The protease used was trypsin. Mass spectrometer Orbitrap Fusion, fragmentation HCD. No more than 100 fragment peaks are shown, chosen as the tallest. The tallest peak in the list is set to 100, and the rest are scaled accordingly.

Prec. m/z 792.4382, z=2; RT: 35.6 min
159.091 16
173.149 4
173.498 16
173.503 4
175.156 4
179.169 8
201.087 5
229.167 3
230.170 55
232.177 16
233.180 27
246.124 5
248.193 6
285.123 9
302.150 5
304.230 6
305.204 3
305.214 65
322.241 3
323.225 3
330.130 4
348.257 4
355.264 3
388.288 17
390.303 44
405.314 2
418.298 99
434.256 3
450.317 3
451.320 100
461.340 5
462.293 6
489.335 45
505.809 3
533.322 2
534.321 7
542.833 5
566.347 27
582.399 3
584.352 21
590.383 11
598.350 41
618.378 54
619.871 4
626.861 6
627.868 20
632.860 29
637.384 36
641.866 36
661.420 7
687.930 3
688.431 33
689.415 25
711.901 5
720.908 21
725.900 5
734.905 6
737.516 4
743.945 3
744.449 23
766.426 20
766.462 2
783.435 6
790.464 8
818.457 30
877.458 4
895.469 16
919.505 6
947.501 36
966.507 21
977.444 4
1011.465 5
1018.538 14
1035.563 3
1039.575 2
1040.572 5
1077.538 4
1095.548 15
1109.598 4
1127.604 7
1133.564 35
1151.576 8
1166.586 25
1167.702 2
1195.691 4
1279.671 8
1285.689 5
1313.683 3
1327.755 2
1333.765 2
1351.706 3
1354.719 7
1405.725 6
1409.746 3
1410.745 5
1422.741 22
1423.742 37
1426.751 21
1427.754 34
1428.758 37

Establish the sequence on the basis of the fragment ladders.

The neutral mass of the precursor (m/z 792.4382, 2+) is 1582.862 Da.

The y series is read from the C-terminus and starts from water plus a proton (19.018):
y1 451.320: +432.302 = K(+304.21)
y2 566.347: +115.027 = D
y3 637.384: +71.037 = A
y4 766.426: +129.042 = E
y5 895.469: +129.043 = E
y6 966.507: +71.038 = A
y7 1095.548: +129.041 = E
y8 1166.586: +71.038 = A
Subtract the last y ion from the whole peptide (MH+): 417.28 = L/I with the terminal +304.21

b series, N-terminal end first, starting from the mass of a proton (1.007):
b1 418.298: +417.291 = L/I with the terminal +304.21
b2 489.335: +71.037 = A
b3 618.378: +129.043 = E
b4 689.415: +71.037 = A
b5 818.457: +129.042 = E
b6 947.501: +129.044 = E
b7 1018.538: +71.037 = A
b8 1133.564: +115.026 = D
MH+ less water exceeds the last b ion by 432.29, corresponding to K(+304.21)

The peptide (+304.21)-LAEAEEADK(+304.21) is the match, with a theoretical mass of 1582.870 Da. Telling L from I takes more than these masses.

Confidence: 99%
Ion assignments: 451.320 -> y1, 418.298 -> b1, 305.214 -> cleaved tag, 618.378 -> b3, 489.335 -> b2, 390.303 -> a1, 637.384 -> y3, 947.501 -> b6, 1133.564 -> b8, 818.457 -> b5, 566.347 -> y2, 1166.586 -> y8, 689.415 -> b4, 966.507 -> y6, 766.426 -> y4, 895.469 -> y5, 1095.548 -> y7, 1018.538 -> b7, 590.383 -> a3, 790.464 -> a5, 661.420 -> a4, 919.505 -> a6, 783.435 -> p-H2O^2, 201.087 -> internal AE, 461.340 -> a2, 1077.538 -> y7-H2O, 330.130 -> internal EAE, 877.458 -> y5-H2O